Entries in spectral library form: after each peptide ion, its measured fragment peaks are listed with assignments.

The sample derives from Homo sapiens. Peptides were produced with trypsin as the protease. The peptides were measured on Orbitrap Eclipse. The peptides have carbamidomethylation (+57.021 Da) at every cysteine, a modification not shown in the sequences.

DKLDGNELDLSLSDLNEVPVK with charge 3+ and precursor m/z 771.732
120.0802 5
129.1019 6 y1-H2O
136.0748 9
147.1121 18 y1
148.6349 8
148.6456 11
148.6518 17
148.6613 16
148.6922 39
148.7013 57
148.7100 22
148.7444 6
162.7232 4
169.1333 6 int(VP-CO)
173.1277 8 int(LS-CO)
175.1187 5
181.4819 15
183.1124 6 int(LS-H2O)
197.1282 12 int(VP)
201.1227 16 int(LS)
225.1241 6
228.1342 6 int(LN)
242.1482 10
244.0920 7 int(NE)
298.1409 7
343.2336 94 y3
355.2323 7
381.2479 9
442.3027 15 y4
472.2382 11 b4
500.7336 9 b9++
512.2888 7
553.3154 6
553.8071 7
559.2396 12
571.3473 6 y5
586.7845 6
600.7941 6 b11++
613.0328 5
685.3892 21 y6
755.3287 7 b7-NH3
758.3632 8 b14++
763.4143 9
798.4693 21 y7
799.4846 6
808.3765 6
885.4337 17 b8
913.4991 30 y8
936.4461 16 b17++
937.4330 7
1000.5116 100
1069.4958 6
1105.6003 14
1113.5784 30
1169.6187 7
1182.5681 32 b11-H2O
1184.5951 9
1200.6069 41
1313.6812 7 b12
1515.7020 8 b14
Assignment confidence: confident

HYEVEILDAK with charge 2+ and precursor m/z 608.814
86.0963 28 immonium L/I
88.9371 14
92.5947 17
110.0708 94 immonium H
126.2304 16
129.1018 34 y1-H2O
147.1125 23 y1
149.0802 21
157.1333 71
158.0920 36
167.0550 36
175.1191 33
181.4826 99
185.1285 44
186.0868 78
201.1234 16 y2-NH3
214.4720 17
216.0977 42
217.0815 16
218.1496 88 y2
225.0429 38
229.1169 22
234.2374 16
235.1076 18
239.0948 94
243.1084 46
243.1336 30
262.1404 17
273.1344 64 a2
286.1039 20
295.1029 28
299.0614 25
301.1293 76 b2
321.5470 15
323.1370 21
333.1780 36 y3
375.2235 21
446.1636 18
446.2627 17 y4
476.8711 17
504.2691 18
513.7505 17
529.2458 17 b4
559.3425 20 y5
573.2918 19
591.2946 51
599.3377 26
600.2865 18
633.3125 20
658.2852 36 b5
683.4214 100
704.3469 65
745.4428 34
771.3724 52 b6
787.4658 28 y7
817.4315 87
874.4879 65
916.4996 83 y8
975.4808 22
999.4963 57 b8
1030.5756 50
1032.5358 86
1033.5258 45
1079.5662 68 y9
Assignment confidence: confident